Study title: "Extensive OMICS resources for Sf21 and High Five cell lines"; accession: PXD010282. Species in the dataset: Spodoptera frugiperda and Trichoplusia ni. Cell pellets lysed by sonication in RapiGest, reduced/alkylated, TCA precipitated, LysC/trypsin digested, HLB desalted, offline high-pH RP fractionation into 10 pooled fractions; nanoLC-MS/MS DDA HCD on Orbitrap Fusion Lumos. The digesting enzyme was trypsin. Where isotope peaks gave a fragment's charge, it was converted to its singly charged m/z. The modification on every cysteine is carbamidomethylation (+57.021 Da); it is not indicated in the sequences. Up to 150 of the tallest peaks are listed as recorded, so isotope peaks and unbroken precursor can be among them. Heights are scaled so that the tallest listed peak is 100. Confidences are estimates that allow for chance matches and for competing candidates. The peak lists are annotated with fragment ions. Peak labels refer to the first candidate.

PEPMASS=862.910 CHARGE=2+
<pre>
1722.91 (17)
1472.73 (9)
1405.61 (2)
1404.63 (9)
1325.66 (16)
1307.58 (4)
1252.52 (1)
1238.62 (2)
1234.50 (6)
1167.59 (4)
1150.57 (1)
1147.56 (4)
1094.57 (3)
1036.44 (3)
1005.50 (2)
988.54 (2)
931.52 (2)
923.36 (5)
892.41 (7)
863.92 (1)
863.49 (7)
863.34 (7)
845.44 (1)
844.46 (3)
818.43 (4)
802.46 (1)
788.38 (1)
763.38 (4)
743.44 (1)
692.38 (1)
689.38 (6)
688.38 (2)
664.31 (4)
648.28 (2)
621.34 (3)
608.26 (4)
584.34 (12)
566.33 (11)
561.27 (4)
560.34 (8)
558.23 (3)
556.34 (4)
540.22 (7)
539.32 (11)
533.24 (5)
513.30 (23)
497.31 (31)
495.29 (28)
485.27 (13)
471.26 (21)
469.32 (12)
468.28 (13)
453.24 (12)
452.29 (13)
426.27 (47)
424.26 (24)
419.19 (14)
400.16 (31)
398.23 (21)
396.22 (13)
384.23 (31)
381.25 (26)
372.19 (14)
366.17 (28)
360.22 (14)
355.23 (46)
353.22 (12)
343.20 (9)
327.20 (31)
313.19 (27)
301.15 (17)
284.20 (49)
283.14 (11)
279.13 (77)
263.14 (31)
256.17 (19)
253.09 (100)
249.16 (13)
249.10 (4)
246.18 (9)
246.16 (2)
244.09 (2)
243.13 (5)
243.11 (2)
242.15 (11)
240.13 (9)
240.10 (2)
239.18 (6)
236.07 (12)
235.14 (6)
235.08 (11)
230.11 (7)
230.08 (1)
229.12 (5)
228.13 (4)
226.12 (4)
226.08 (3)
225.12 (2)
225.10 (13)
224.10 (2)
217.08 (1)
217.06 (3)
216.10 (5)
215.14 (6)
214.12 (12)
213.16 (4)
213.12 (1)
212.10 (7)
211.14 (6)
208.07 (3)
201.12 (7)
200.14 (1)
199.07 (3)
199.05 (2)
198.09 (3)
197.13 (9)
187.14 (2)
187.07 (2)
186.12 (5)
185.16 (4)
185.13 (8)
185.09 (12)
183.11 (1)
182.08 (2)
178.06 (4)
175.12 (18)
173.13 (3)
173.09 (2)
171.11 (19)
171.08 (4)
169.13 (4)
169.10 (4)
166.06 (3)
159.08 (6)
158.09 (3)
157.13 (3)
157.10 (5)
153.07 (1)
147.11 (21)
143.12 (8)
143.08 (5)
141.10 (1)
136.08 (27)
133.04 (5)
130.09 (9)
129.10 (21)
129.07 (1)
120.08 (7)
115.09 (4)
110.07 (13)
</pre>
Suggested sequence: no peptide assigned
Observed mass: 1723.805 Da